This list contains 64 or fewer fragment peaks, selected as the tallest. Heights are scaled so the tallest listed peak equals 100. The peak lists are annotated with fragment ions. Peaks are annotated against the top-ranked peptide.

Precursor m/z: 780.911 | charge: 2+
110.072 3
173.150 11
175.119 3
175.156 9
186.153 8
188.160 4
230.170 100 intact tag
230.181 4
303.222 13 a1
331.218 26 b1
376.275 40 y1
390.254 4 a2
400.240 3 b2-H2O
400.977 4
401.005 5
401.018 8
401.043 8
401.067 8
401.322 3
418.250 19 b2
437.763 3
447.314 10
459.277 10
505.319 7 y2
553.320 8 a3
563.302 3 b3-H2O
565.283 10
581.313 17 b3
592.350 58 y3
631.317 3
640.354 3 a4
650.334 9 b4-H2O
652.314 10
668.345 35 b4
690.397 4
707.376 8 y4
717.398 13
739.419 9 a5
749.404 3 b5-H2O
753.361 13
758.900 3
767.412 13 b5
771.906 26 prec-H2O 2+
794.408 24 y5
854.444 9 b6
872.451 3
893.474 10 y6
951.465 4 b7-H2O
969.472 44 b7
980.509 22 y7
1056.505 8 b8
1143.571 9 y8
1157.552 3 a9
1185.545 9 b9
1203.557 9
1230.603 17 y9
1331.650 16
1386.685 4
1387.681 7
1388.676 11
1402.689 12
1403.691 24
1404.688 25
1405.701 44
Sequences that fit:
1. [TMT6plex]-TSYSVSDSEK[TMT6plex] (confidence 0.99)
Chemical formula: C61[13C]8H111N13[15N]2O25
Share of listed intensity explained: 64%
Bond coverage: 9 of 9
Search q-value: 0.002
Peptide ends: one end was not made by the enzyme
Residues whose order the peaks leave open: none

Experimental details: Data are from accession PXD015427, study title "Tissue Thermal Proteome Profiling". Taxon: Rattus norvegicus. Peptides were generated by digestion with trypsin. Measured on Q Exactive (HCD).